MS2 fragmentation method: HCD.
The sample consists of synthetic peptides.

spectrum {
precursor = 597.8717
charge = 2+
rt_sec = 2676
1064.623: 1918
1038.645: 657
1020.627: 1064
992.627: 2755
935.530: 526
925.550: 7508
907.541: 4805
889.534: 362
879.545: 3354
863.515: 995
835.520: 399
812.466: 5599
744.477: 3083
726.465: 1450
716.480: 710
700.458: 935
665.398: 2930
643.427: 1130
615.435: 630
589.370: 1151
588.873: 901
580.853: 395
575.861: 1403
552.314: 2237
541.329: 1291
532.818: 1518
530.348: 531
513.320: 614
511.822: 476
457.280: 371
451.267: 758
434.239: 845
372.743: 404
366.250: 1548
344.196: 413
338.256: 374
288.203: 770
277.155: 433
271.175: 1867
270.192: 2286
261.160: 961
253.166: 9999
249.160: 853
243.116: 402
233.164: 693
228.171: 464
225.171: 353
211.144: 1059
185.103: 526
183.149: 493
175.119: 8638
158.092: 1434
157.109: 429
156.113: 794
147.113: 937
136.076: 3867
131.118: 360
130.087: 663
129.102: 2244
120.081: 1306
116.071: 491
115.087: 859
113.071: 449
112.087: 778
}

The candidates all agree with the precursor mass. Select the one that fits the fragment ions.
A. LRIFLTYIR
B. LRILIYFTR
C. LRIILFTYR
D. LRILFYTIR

Answer: A

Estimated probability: 99%
Assigned peaks: 175.12 = y1; 288.20 = y2; 451.27 = y3; 552.31 = y4; 665.40 = y5; 812.47 = y6; 925.55 = y7; 541.33 = y8++; 270.19 = b2; 530.35 = b4; 643.43 = b5; 744.48 = b6; 372.74 = b6++; 907.54 = b7; 1020.63 = b8; 157.11 = y1-H2O; 158.09 = y1-NH3; 271.18 = y2-NH3; 434.24 = y3-NH3; 1064.62 = y8-NH3; 532.82 = y8-NH3++; 253.17 = b2-NH3; 366.25 = b3-NH3; 513.32 = b4-NH3; 726.47 = b6-H2O; 889.53 = b7-H2O; 615.44 = a5; 716.48 = a6; 879.55 = a7; 992.63 = a8; 233.16 = int. IF-CO; 249.16 = int. YI-CO; 261.16 = int. IF; 277.16 = int. YI; 112.09 = imm. R-NH3; 120.08 = imm. F; 136.08 = imm. Y